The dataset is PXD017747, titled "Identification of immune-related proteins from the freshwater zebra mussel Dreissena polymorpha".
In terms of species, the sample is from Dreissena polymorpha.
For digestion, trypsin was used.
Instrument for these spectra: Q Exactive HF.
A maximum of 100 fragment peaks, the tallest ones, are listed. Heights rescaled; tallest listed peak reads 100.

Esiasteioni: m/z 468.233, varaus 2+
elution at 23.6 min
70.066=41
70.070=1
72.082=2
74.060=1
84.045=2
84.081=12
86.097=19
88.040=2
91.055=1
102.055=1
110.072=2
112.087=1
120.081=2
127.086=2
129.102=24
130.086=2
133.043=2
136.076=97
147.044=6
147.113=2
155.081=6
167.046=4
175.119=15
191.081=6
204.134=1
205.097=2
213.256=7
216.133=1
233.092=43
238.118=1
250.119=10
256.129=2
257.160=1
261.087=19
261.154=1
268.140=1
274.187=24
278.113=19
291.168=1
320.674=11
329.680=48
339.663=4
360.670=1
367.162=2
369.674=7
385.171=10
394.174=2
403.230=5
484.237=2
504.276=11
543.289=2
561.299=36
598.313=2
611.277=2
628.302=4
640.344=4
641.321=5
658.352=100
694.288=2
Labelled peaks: 175.119 y1 | 274.187 y2 | 403.230 y3 | 504.276 y4 | 561.299 y5 | 658.352 y6 | 329.680 y6++ | 278.113 b2 | 257.160 y2-NH3 | 543.289 y5-H2O | 640.344 y6-H2O | 641.321 y6-NH3 | 320.674 y6-H2O++ | 261.087 b2-NH3 | 250.119 a2 | 127.086 int PG-CO | 155.081 int PG | 238.118 int PGT-H2O | 256.129 int PGT | 385.171 int PGTE | 484.237 int PGTEV | 70.066 Imm-P | 72.082 Imm-V | 74.060 Imm-T | 84.045 Imm-E-H2O | 102.055 Imm-E | 112.087 Imm-R-NH3 | 136.076 Imm-Y
Candidates:
- YNPGTEVR	0.99
Elemental formula: C40H62N12O14
Calculated monoisotopic mass: 934.4508 Da
Explained intensity: 74%
Cleavages seen: 6 of 7
Protein: Sushi, von Willebrand factor type A, EGF and pentraxin domain-containing protein 1 (DPMN_082738, A0A9D3Y9T2)
Residues: 1735-1742
Measured neutral mass: 934.451 Da